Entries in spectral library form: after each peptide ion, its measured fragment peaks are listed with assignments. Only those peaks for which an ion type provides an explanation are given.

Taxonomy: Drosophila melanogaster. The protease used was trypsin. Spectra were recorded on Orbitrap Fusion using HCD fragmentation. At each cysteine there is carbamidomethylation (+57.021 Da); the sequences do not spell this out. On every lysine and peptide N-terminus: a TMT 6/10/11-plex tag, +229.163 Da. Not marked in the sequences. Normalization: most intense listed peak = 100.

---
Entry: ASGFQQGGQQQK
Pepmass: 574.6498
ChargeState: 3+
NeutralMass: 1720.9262
peak_list:
  - Mz: 115.050
    y: 14
    annotation: "int GG"
  - Mz: 120.081
    y: 93
    annotation: "Imm-F"
  - Mz: 186.087
    y: 25
    annotation: "int QG"
  - Mz: 230.170
    y: 97
    annotation: "tag ion"
  - Mz: 243.108
    y: 16
    annotation: "int QGG"
  - Mz: 257.124
    y: 9
    annotation: "int QQ"
  - Mz: 273.212
    y: 10
    annotation: "a1"
  - Mz: 301.207
    y: 20
    annotation: "b1"
  - Mz: 376.275
    y: 94
    annotation: "y1"
  - Mz: 388.239
    y: 22
    annotation: "b2"
  - Mz: 417.266
    y: 6
    annotation: "a3"
  - Mz: 445.260
    y: 100
    annotation: "b3"
  - Mz: 487.307
    y: 17
    annotation: "y2-NH3"
  - Mz: 504.333
    y: 62
    annotation: "y2"
  - Mz: 564.333
    y: 47
    annotation: "a4"
  - Mz: 592.328
    y: 75
    annotation: "b4"
  - Mz: 614.381
    y: 6
    annotation: "y3-H2O"
  - Mz: 615.362
    y: 18
    annotation: "y3-NH3"
  - Mz: 632.392
    y: 28
    annotation: "y3"
  - Mz: 692.393
    y: 13
    annotation: "a5"
  - Mz: 720.386
    y: 30
    annotation: "b5"
  - Mz: 820.446
    y: 6
    annotation: "a6"
  - Mz: 821.451
    y: 6
    annotation: "a6 iso1"
  - Mz: 848.445
    y: 9
    annotation: "b6"
  - Mz: 857.465
    y: 6
    annotation: "y6-NH3"
  - Mz: 874.490
    y: 6
    annotation: "y6"
  - Mz: 905.467
    y: 6
    annotation: "b7"
Posterior probability: 99%

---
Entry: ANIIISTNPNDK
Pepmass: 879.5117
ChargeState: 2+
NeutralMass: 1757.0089
peak_list:
  - Mz: 230.169
    y: 100
    annotation: "tag ion"
  - Mz: 273.212
    y: 12
    annotation: "a1"
  - Mz: 301.207
    y: 19
    annotation: "b1"
  - Mz: 376.275
    y: 63
    annotation: "y1"
  - Mz: 387.256
    y: 7
    annotation: "a2"
  - Mz: 415.250
    y: 54
    annotation: "b2"
  - Mz: 500.340
    y: 48
    annotation: "a3"
  - Mz: 528.333
    y: 72
    annotation: "b3"
  - Mz: 613.424
    y: 6
    annotation: "a4"
  - Mz: 641.418
    y: 66
    annotation: "b4"
  - Mz: 702.397
    y: 65
    annotation: "y4"
  - Mz: 754.502
    y: 32
    annotation: "b5"
  - Mz: 816.441
    y: 12
    annotation: "y5"
  - Mz: 841.537
    y: 13
    annotation: "b6"
  - Mz: 870.997
    y: 9
    annotation: "parent-NH3++"
  - Mz: 917.486
    y: 9
    annotation: "y6"
  - Mz: 924.563
    y: 6
    annotation: "b7-H2O"
  - Mz: 942.583
    y: 7
    annotation: "b7"
  - Mz: 1004.519
    y: 28
    annotation: "y7"
  - Mz: 1056.625
    y: 9
    annotation: "b8"
  - Mz: 1117.603
    y: 18
    annotation: "y8"
  - Mz: 1230.684
    y: 10
    annotation: "y9"
  - Mz: 1343.771
    y: 7
    annotation: "y10"
Posterior probability: 99%

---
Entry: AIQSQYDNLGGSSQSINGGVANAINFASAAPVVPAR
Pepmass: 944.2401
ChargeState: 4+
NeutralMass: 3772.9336
peak_list:
  - Mz: 120.081
    y: 20
    annotation: "Imm-F"
  - Mz: 136.076
    y: 27
    annotation: "Imm-Y"
  - Mz: 158.092
    y: 6
    annotation: "y1-NH3"
  - Mz: 169.097
    y: 7
    annotation: "int AP"
  - Mz: 169.133
    y: 14
    annotation: "int PV-CO"
  - Mz: 172.071
    y: 6
    annotation: "int NG"
  - Mz: 175.119
    y: 25
    annotation: "y1"
  - Mz: 186.087
    y: 13
    annotation: "int AN"
  - Mz: 197.128
    y: 17
    annotation: "int PV"
  - Mz: 198.087
    y: 8
    annotation: "int QS-H2O"
  - Mz: 202.082
    y: 5
    annotation: "int GGS"
  - Mz: 216.098
    y: 13
    annotation: "int QS"
  - Mz: 228.134
    y: 12
    annotation: "int NL"
  - Mz: 229.093
    y: 10
    annotation: "int NGG"
  - Mz: 230.170
    y: 8
    annotation: "tag ion"
  - Mz: 234.123
    y: 10
    annotation: "int NF-CO"
  - Mz: 257.124
    y: 9
    annotation: "int ANA"
  - Mz: 262.118
    y: 8
    annotation: "int NF"
  - Mz: 279.097
    y: 5
    annotation: "int YD"
  - Mz: 285.119
    y: 6
    annotation: "int SSQ-H2O"
  - Mz: 296.196
    y: 6
    annotation: "int PVV"
  - Mz: 301.207
    y: 11
    annotation: "b1"
  - Mz: 303.130
    y: 6
    annotation: "int SSQ"
  - Mz: 319.702
    y: 10
    annotation: "y6++"
  - Mz: 326.182
    y: 27
    annotation: "y3-NH3"
  - Mz: 328.161
    y: 6
    annotation: "int NGGV"
  - Mz: 333.155
    y: 6
    annotation: "int NFA"
  - Mz: 343.208
    y: 59
    annotation: "y3"
  - Mz: 393.139
    y: 9
    annotation: "int YDN"
  - Mz: 414.291
    y: 21
    annotation: "b2"
  - Mz: 442.276
    y: 16
    annotation: "y4"
  - Mz: 542.350
    y: 44
    annotation: "b3"
  - Mz: 629.382
    y: 19
    annotation: "b4"
  - Mz: 638.398
    y: 100
    annotation: "y6"
  - Mz: 709.435
    y: 36
    annotation: "y7"
  - Mz: 729.442
    y: 8
    annotation: "a5"
  - Mz: 739.429
    y: 8
    annotation: "b5-H2O"
  - Mz: 757.440
    y: 62
    annotation: "b5"
  - Mz: 780.471
    y: 21
    annotation: "y8"
  - Mz: 867.504
    y: 51
    annotation: "y9"
  - Mz: 920.503
    y: 18
    annotation: "b6"
  - Mz: 938.541
    y: 41
    annotation: "y10"
  - Mz: 1035.530
    y: 42
    annotation: "b7"
  - Mz: 1085.609
    y: 17
    annotation: "y11"
  - Mz: 1149.572
    y: 47
    annotation: "b8"
  - Mz: 1199.652
    y: 41
    annotation: "y12"
  - Mz: 1262.653
    y: 23
    annotation: "b9"
  - Mz: 1312.735
    y: 13
    annotation: "y13"
  - Mz: 1319.677
    y: 12
    annotation: "b10"
  - Mz: 1376.695
    y: 8
    annotation: "b11"
  - Mz: 1463.734
    y: 6
    annotation: "b12"
  - Mz: 1464.729
    y: 6
    annotation: "b12 iso1"
  - Mz: 1497.818
    y: 5
    annotation: "y15"
  - Mz: 1568.853
    y: 6
    annotation: "y16"
  - Mz: 1569.857
    y: 6
    annotation: "y16 iso1"
Posterior probability: 99%

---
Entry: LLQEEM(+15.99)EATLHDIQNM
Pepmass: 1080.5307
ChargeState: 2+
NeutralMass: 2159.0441
peak_list:
  - Mz: 110.071
    y: 100
    annotation: "Imm-H"
  - Mz: 230.170
    y: 44
    annotation: "tag ion"
  - Mz: 315.258
    y: 15
    annotation: "a1"
  - Mz: 343.253
    y: 20
    annotation: "b1"
  - Mz: 366.176
    y: 28
    annotation: "int LHD"
  - Mz: 456.338
    y: 23
    annotation: "b2"
  - Mz: 467.225
    y: 14
    annotation: "int TLHD"
  - Mz: 494.234
    y: 7
    annotation: "int HDIQ"
  - Mz: 584.397
    y: 22
    annotation: "b3"
  - Mz: 685.444
    y: 6
    annotation: "a4"
  - Mz: 713.438
    y: 34
    annotation: "b4"
  - Mz: 757.328
    y: 9
    annotation: "y6"
  - Mz: 814.485
    y: 9
    annotation: "a5"
  - Mz: 828.411
    y: 34
    annotation: "b12++"
  - Mz: 842.480
    y: 48
    annotation: "b5"
  - Mz: 925.517
    y: 22
    annotation: "b6-CH4SO"
  - Mz: 989.517
    y: 8
    annotation: "b6"
  - Mz: 1054.561
    y: 32
    annotation: "b7-CH4SO"
  - Mz: 1118.563
    y: 12
    annotation: "b7"
  - Mz: 1125.596
    y: 34
    annotation: "b8-CH4SO"
  - Mz: 1189.598
    y: 13
    annotation: "b8"
  - Mz: 1226.645
    y: 39
    annotation: "b9-CH4SO"
  - Mz: 1272.631
    y: 9
    annotation: "b9-H2O"
  - Mz: 1290.644
    y: 18
    annotation: "b9"
  - Mz: 1339.730
    y: 24
    annotation: "b10-CH4SO"
  - Mz: 1385.715
    y: 13
    annotation: "b10-H2O"
  - Mz: 1403.725
    y: 9
    annotation: "b10"
Posterior probability: 99%

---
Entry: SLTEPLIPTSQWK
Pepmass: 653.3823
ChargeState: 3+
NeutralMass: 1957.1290
peak_list:
  - Mz: 159.092
    y: 12
    annotation: "Imm-W"
  - Mz: 171.113
    y: 20
    annotation: "int PT-CO"
  - Mz: 199.108
    y: 9
    annotation: "int PT"
  - Mz: 230.170
    y: 55
    annotation: "tag ion"
  - Mz: 376.275
    y: 63
    annotation: "y1"
  - Mz: 430.286
    y: 14
    annotation: "b2"
  - Mz: 531.333
    y: 18
    annotation: "b3"
  - Mz: 562.355
    y: 52
    annotation: "y2"
  - Mz: 632.384
    y: 13
    annotation: "a4"
  - Mz: 660.376
    y: 100
    annotation: "b4"
  - Mz: 690.414
    y: 11
    annotation: "y3"
  - Mz: 757.428
    y: 25
    annotation: "b5"
  - Mz: 759.431
    y: 7
    annotation: "y4-H2O"
  - Mz: 777.444
    y: 22
    annotation: "y4"
  - Mz: 842.518
    y: 25
    annotation: "a6"
  - Mz: 870.512
    y: 55
    annotation: "b6"
  - Mz: 878.493
    y: 14
    annotation: "y5"
  - Mz: 975.547
    y: 31
    annotation: "y6"
  - Mz: 983.595
    y: 11
    annotation: "b7"
Posterior probability: 99%

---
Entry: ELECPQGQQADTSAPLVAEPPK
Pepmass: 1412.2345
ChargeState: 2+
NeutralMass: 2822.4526
peak_list:
  - Mz: 183.149
    y: 4
    annotation: "int PL-CO"
  - Mz: 211.144
    y: 6
    annotation: "int PL"
  - Mz: 226.118
    y: 3
    annotation: "int PQ"
  - Mz: 230.170
    y: 23
    annotation: "tag ion"
  - Mz: 310.212
    y: 4
    annotation: "int PLV"
  - Mz: 331.218
    y: 5
    annotation: "a1"
  - Mz: 359.212
    y: 14
    annotation: "b1"
  - Mz: 376.275
    y: 52
    annotation: "y1"
  - Mz: 381.249
    y: 3
    annotation: "int APLV"
  - Mz: 411.198
    y: 3
    annotation: "int PQGQ"
  - Mz: 444.301
    y: 3
    annotation: "a2"
  - Mz: 472.297
    y: 9
    annotation: "b2"
  - Mz: 473.328
    y: 29
    annotation: "y2"
  - Mz: 510.292
    y: 2
    annotation: "int PLVAE"
  - Mz: 539.257
    y: 2
    annotation: "int PQGQQ"
  - Mz: 552.371
    y: 5
    annotation: "y3-H2O"
  - Mz: 570.381
    y: 100
    annotation: "y3"
  - Mz: 573.343
    y: 4
    annotation: "a3"
  - Mz: 601.339
    y: 22
    annotation: "b3"
  - Mz: 681.413
    y: 8
    annotation: "y4-H2O"
  - Mz: 699.424
    y: 7
    annotation: "y4"
  - Mz: 733.375
    y: 14
    annotation: "a4"
  - Mz: 761.369
    y: 27
    annotation: "b4"
  - Mz: 770.460
    y: 7
    annotation: "y5"
  - Mz: 869.530
    y: 4
    annotation: "y6"
  - Mz: 958.483
    y: 5
    annotation: "a6"
  - Mz: 986.480
    y: 13
    annotation: "b6"
  - Mz: 1043.501
    y: 6
    annotation: "b7"
  - Mz: 1079.664
    y: 6
    annotation: "y8"
  - Mz: 1143.560
    y: 3
    annotation: "a8"
  - Mz: 1171.559
    y: 9
    annotation: "b8"
  - Mz: 1271.621
    y: 2
    annotation: "a9"
  - Mz: 1299.617
    y: 6
    annotation: "b9"
  - Mz: 1370.656
    y: 3
    annotation: "b10"
  - Mz: 1371.657
    y: 4
    annotation: "b10 iso1"
  - Mz: 1468.669
    y: 2
    annotation: "b11-NH3"
  - Mz: 1485.678
    y: 6
    annotation: "b11"
  - Mz: 1486.682
    y: 7
    annotation: "b11 iso1"
  - Mz: 1586.726
    y: 2
    annotation: "b12"
  - Mz: 1655.747
    y: 2
    annotation: "b13-H2O"
  - Mz: 1656.757
    y: 3
    annotation: "b13-H2O iso1"
  - Mz: 1673.762
    y: 3
    annotation: "b13"
  - Mz: 1674.767
    y: 4
    annotation: "b13 iso1"
  - Mz: 1726.786
    y: 2
    annotation: "b14-H2O"
  - Mz: 1727.785
    y: 3
    annotation: "b14-NH3"
  - Mz: 1744.801
    y: 4
    annotation: "b14"
  - Mz: 1745.802
    y: 6
    annotation: "b14 iso1"
Posterior probability: 99%